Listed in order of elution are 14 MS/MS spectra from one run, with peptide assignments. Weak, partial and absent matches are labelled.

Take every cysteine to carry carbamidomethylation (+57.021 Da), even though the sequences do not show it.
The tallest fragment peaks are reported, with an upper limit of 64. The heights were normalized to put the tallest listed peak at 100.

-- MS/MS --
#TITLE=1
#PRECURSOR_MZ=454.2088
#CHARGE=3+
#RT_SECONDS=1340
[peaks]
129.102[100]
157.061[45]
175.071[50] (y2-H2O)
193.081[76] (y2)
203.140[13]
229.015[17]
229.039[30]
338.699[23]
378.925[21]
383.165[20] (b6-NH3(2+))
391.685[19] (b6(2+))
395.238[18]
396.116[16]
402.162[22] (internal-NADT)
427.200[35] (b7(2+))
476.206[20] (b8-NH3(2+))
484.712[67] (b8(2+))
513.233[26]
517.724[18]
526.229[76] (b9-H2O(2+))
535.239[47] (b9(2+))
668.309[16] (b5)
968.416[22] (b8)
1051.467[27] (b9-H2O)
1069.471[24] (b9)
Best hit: KECHLNADTVSS
Match confidence: very strong
Elemental formula: C54H89N17O22S
Cleavages seen: 6 of 11
Source protein: AP-2 complex subunit beta (AP2B1, P63010)

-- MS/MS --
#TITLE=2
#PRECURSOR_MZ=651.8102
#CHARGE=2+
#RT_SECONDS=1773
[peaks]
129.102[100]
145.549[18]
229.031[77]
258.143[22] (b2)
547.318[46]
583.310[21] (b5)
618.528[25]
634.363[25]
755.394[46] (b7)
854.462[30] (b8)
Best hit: KEPVETAVDNNS
Match confidence: strong
Elemental formula: C53H87N15O23
Cleavages seen: 4 of 11
Source protein: Anamorsin (CIAPIN1, Q6FI81)

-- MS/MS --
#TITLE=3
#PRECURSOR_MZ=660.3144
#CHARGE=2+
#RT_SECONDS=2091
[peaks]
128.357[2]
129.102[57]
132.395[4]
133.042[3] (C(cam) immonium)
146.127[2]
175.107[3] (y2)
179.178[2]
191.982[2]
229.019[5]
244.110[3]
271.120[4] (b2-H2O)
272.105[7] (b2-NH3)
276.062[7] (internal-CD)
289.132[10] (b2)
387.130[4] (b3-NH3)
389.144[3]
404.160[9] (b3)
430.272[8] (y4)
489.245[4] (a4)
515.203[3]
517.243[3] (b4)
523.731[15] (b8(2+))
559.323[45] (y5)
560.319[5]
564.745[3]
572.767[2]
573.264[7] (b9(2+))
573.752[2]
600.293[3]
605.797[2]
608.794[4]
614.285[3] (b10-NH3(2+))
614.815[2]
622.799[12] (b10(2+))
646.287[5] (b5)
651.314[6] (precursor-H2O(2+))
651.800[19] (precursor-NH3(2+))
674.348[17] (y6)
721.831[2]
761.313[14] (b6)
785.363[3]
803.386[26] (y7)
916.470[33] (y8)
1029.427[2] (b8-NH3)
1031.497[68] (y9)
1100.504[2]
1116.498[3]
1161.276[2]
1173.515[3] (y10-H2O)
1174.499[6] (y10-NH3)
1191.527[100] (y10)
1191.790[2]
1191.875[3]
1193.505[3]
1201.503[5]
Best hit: KCDLEDERVVG
Match confidence: very strong
Elemental formula: C53H90N16O21S
Cleavages seen: 10 of 10

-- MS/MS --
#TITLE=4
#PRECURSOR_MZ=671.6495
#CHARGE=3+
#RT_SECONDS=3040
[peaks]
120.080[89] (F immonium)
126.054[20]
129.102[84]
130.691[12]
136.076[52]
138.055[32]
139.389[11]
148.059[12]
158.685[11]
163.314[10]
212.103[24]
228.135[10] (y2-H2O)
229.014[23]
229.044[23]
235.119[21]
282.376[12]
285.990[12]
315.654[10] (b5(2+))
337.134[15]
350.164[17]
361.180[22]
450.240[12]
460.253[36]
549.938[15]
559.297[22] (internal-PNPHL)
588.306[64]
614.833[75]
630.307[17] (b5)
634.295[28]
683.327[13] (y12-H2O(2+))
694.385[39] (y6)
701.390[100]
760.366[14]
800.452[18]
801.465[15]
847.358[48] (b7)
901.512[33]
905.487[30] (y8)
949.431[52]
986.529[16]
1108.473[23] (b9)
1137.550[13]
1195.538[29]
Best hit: KVCNQCGFNPNPHLTQV
Match confidence: strong
Elemental formula: C85H133N27O26S2
Cleavages seen: 4 of 16
Source protein: Protein bassoon (BSN, Q9UPA5)

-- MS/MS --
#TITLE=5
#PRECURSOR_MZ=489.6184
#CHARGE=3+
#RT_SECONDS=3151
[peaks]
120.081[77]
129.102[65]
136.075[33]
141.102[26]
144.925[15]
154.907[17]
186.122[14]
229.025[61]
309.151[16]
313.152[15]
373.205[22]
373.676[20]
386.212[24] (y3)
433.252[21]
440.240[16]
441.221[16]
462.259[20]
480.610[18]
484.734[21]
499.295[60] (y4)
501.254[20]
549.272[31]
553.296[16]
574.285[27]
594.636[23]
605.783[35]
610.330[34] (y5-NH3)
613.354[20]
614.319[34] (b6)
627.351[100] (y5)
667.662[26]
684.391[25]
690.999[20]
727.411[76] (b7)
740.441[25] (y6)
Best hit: KNNTVGLIQLNRP
Match confidence: strong
Elemental formula: C63H111N21O19
Cleavages seen: 5 of 12
Source protein: Enoyl-CoA hydratase, mitochondrial (ECHS1, P30084)

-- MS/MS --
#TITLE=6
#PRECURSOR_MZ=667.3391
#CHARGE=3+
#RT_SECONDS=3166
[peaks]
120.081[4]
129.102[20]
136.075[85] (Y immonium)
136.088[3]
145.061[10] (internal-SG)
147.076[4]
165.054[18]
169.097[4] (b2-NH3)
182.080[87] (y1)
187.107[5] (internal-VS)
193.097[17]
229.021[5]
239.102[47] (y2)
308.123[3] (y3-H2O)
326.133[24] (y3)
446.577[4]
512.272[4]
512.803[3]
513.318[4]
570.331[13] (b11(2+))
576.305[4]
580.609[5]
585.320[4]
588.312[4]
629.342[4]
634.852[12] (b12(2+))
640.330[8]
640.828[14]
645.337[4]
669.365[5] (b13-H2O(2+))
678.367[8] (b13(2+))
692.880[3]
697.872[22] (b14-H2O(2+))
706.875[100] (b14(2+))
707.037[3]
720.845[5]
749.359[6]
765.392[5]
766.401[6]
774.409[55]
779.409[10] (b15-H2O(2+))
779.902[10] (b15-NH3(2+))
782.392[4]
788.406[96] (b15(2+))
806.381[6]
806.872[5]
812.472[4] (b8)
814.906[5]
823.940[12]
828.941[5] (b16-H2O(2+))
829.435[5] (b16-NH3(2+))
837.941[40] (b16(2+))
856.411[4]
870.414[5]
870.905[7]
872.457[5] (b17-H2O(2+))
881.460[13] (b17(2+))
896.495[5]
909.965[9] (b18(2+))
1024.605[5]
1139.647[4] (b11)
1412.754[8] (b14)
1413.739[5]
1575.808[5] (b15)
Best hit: KGKAGRVDLVDESGYVSGY
Match confidence: very strong
Elemental formula: C87H138N24O30
Cleavages seen: 9 of 18
Source protein: Tubulin polymerization-promoting protein (TPPP, O94811)

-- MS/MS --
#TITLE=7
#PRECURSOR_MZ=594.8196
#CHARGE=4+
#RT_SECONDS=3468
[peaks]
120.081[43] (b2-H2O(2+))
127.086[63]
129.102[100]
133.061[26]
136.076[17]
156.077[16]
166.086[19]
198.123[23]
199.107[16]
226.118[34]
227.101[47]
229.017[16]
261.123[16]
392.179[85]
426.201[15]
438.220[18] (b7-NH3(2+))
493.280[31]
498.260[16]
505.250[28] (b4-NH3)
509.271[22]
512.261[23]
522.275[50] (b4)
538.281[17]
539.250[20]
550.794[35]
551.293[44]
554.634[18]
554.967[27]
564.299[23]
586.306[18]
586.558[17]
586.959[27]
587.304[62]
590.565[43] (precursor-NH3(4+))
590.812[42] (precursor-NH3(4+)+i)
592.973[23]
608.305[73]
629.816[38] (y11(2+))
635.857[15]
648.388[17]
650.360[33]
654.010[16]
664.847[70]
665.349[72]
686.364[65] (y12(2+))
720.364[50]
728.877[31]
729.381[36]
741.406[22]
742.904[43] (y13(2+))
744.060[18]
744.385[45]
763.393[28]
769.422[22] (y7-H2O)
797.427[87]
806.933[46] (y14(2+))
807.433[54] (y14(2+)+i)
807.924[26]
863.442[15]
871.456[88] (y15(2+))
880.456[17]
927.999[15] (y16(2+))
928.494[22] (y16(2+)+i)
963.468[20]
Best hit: KQQHIEQLLAERDLERAEVA
Match confidence: strong
Elemental formula: C101H170N32O34
Cleavages seen: 6 of 19

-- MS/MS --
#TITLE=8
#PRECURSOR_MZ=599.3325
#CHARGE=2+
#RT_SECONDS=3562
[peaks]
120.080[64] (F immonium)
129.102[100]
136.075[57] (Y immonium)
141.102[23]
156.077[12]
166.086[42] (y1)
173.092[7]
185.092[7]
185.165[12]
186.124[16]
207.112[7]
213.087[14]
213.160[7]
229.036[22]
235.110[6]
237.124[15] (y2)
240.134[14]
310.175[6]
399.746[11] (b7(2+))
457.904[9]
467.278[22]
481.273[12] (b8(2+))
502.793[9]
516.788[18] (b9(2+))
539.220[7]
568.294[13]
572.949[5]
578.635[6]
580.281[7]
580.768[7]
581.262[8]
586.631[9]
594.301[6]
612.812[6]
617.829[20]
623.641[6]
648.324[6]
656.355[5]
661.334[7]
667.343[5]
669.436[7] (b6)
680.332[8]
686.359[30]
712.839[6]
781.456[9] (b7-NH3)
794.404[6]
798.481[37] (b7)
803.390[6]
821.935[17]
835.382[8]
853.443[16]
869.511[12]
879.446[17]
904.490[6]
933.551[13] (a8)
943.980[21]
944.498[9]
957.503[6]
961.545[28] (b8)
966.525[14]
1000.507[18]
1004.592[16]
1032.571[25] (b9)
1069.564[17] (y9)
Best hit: KSLRIAEYAF
Match confidence: very strong
Elemental formula: C56H88N14O15
Cleavages seen: 5 of 9
Source protein: Isocitrate dehydrogenase [NAD] subunit gamma, mitochondrial (IDH3G, P51553)

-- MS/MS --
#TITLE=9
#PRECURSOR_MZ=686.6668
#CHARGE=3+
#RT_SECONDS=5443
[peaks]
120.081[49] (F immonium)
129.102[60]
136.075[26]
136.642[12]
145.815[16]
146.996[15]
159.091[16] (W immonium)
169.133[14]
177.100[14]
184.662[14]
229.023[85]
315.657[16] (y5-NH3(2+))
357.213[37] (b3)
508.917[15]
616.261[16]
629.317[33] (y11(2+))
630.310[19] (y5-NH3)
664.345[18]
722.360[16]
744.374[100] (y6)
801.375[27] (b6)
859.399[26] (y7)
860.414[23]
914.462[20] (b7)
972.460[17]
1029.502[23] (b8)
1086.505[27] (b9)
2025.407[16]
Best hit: KEVWEELDGLDPNRFNP
Match confidence: strong
Elemental formula: C92H136N24O30
Cleavages seen: 7 of 16
Source protein: Nucleobindin-1 (NUCB1, Q02818)

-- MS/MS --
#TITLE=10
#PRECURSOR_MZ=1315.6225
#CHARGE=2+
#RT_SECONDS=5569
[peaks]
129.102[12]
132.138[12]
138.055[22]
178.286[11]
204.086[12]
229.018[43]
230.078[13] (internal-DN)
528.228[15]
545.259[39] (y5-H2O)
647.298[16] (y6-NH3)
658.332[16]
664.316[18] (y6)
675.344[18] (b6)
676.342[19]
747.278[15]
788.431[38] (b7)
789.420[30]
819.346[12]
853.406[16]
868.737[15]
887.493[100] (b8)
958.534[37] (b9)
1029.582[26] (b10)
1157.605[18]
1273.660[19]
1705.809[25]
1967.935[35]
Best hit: KTSNPFLVAAQDSETDYVTTDNLT
Match confidence: strong
Elemental formula: C113H176N28O44
Cleavages seen: 6 of 23
Source protein: Reticulon-4 (RTN4, Q9NQC3)

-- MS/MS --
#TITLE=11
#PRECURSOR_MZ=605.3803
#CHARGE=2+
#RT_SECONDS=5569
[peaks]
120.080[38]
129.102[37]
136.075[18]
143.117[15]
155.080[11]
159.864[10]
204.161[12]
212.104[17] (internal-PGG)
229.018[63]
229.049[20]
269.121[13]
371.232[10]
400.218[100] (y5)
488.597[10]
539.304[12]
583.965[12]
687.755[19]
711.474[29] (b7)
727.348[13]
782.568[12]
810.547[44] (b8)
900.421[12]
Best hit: KLGLSLVVPGGGI
Match confidence: weak

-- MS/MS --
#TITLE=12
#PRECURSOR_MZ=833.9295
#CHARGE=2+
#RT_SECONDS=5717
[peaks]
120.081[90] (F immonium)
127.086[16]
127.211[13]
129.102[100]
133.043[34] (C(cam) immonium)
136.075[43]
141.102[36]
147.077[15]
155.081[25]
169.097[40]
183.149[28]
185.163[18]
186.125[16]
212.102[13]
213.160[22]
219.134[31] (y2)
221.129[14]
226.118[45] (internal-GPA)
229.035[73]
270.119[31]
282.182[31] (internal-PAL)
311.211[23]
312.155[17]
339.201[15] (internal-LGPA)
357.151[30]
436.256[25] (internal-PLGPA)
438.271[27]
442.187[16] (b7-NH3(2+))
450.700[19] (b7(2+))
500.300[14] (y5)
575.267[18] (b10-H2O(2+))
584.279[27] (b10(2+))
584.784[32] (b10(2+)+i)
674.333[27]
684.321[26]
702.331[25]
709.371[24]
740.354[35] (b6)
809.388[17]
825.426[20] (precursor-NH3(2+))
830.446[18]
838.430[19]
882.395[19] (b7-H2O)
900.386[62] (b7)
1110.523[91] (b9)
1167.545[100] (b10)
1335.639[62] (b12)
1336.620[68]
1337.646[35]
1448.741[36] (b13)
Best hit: KTFDTFCPLGPALVT
Match confidence: strong
Elemental formula: C77H119N17O22S
Cleavages seen: 6 of 14

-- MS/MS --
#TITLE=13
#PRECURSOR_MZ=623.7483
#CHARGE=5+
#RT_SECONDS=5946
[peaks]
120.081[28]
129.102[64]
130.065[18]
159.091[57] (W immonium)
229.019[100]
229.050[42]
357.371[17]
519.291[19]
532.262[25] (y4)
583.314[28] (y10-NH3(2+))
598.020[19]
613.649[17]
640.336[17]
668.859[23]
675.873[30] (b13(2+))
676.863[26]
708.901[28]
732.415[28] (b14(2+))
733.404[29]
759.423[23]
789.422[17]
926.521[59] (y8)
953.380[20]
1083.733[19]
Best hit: KARDIPVVIDADGLWLVAQQPALIHGYR
Match confidence: weak

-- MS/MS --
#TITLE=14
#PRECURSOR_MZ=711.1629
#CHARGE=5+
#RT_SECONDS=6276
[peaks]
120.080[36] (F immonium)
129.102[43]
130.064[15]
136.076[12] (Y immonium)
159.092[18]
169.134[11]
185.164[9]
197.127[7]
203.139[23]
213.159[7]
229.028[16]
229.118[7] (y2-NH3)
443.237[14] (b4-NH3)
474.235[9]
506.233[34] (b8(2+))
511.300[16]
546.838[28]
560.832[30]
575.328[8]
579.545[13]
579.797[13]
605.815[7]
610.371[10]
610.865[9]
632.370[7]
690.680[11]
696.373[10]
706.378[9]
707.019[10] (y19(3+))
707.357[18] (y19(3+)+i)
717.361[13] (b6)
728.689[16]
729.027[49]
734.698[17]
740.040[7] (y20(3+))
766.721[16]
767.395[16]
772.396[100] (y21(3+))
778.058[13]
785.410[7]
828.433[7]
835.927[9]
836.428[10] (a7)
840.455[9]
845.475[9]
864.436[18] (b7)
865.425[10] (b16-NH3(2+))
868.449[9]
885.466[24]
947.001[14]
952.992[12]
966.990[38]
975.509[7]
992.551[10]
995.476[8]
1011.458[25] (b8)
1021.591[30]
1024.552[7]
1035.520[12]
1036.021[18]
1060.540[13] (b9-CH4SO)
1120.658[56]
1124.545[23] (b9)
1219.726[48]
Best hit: KLAM[Oxidation]QEFM[Oxidation]ILPVGAANFREAMRIGAEVYHNL
Match confidence: weak

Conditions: The biological material was derived from Homo sapiens. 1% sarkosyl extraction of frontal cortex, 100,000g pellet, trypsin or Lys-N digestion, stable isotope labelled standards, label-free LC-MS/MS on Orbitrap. Sample details: material: frontal cortex; clinical group: Alzheimer's disease. Protease: Lys-N. Run on Orbitrap Eclipse, fragmented with HCD.